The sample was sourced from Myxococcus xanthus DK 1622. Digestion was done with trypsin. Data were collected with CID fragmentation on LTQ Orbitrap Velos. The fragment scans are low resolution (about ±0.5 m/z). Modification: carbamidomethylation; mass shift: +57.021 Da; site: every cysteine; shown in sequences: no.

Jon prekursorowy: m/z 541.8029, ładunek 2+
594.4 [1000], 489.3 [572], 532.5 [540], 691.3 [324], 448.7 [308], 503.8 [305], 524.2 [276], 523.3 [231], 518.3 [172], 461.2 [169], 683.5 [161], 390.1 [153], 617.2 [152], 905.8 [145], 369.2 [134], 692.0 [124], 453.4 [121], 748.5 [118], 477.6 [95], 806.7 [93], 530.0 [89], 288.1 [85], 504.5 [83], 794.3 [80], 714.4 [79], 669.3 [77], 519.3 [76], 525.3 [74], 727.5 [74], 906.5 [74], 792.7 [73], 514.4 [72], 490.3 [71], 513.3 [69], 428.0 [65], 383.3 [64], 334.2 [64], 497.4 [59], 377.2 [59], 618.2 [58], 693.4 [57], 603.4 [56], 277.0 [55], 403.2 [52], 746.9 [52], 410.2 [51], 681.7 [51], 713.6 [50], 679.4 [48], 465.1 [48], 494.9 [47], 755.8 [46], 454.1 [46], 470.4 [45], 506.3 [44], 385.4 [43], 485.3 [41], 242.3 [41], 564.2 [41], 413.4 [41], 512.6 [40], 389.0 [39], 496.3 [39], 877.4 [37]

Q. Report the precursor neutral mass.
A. The value is 1081.591 Da, the product of (m/z − 1.00728) and 2.

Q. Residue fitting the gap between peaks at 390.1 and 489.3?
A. A gap of 99.2 fits valine (V), residue mass 99.1.

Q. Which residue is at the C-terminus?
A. Arginine [R].

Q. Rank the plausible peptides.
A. FELVPGAPPR 0.99

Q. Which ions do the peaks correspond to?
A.
- 594.4: y6
- 489.3: b4
- 532.5: precursor-18(2+)
- 461.2: a4
- 390.1: b3
- 369.2: y3
- 714.4: b7
- 490.3: b4 iso1
- 693.4: y7

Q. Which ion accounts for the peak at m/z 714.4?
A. m/z 714.4 = b7; the first 7 residues (FELVPGA), charge 1+.

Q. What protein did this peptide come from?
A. SWIM zinc finger domain protein (MXAN_0141, Q1DFZ9), residues 251 to 260.

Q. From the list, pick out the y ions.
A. y3, y6 and y7.

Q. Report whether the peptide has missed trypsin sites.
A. No missed cleavages.